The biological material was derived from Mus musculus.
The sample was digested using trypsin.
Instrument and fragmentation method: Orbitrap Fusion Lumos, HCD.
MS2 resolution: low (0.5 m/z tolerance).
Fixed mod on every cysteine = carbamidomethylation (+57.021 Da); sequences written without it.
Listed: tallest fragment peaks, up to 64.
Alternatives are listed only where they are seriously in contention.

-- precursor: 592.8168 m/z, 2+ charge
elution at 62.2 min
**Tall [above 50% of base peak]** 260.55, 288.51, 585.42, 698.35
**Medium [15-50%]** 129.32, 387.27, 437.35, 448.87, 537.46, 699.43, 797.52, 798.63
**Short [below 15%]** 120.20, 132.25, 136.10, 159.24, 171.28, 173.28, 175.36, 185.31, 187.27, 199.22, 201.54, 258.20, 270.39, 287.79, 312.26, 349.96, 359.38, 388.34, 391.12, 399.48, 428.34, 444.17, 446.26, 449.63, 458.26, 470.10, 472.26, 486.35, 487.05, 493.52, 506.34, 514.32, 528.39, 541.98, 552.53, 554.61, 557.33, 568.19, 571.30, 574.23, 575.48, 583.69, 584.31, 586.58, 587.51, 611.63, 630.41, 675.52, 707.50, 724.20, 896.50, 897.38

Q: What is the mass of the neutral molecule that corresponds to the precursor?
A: 1183.619 Da [(m/z − 1.00728) × 2].

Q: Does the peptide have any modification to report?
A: No modifications to list.

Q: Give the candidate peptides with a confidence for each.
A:
#1 QMKVIGSEHR, very strong, 99%

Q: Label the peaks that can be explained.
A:
y1: 175.36
y2: 312.26
y4: 528.39
y5: 585.42
y6: 698.35
y6^2: 349.96
y7: 797.52
y7^2: 399.48
b3: 388.34
b8^2: 437.35
y5 isotope: 586.58
y6 isotope: 699.43
y7 isotope: 798.63

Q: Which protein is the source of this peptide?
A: Leucine-rich repeat-containing protein 45 (Lrrc45, Q8CIM1), residues 603 to 612.

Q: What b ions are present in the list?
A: b3 and b8.

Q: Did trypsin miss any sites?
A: Missed sites: 1, after K3.

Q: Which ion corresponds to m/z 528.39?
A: For m/z 528.39, the assignment is y4: the last 4 residues (SEHR), charge 1+.